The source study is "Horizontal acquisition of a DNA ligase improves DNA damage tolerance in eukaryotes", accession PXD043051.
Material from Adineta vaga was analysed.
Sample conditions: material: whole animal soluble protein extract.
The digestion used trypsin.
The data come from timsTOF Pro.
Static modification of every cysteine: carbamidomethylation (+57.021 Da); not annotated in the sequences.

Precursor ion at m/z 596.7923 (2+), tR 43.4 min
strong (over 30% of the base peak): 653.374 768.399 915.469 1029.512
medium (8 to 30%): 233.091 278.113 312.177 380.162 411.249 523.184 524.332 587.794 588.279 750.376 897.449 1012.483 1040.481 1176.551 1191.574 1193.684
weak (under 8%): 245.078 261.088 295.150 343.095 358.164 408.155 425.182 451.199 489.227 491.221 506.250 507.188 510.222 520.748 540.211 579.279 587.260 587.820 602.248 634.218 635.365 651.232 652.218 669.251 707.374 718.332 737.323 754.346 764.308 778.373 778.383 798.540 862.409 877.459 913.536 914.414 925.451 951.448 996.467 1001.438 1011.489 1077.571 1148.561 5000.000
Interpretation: YNFDELVHR
Match probability: 99%
Formula: C54H77N15O16; Precursor mass error: +2.3 ppm; Explained intensity: 67%; Cleavages seen: 7 of 8; Order not shown by the fragments: H8-R9
Peak assignments: 245.078 (DE internal), 261.088 (b2-NH3+), 278.113 (b2+), 295.150 (y2-NH3+), 312.177 (y2+), 358.164 (DEL internal), 408.155 (b3-NH3+), 411.249 (y3+), 425.182 (b3+), 506.250 (y8-H2O++), 523.184 (b4-NH3+), 524.332 (y4+), 540.211 (b4+), 588.279 (precursor-NH3++), 635.365 (y5-H2O+), 653.374 (y5+), 669.251 (b5+), 768.399 (y6+), 915.469 (y7+), 1001.438 (b8-NH3+), 1012.483 (y8-NH3+), 1029.512 (y8+)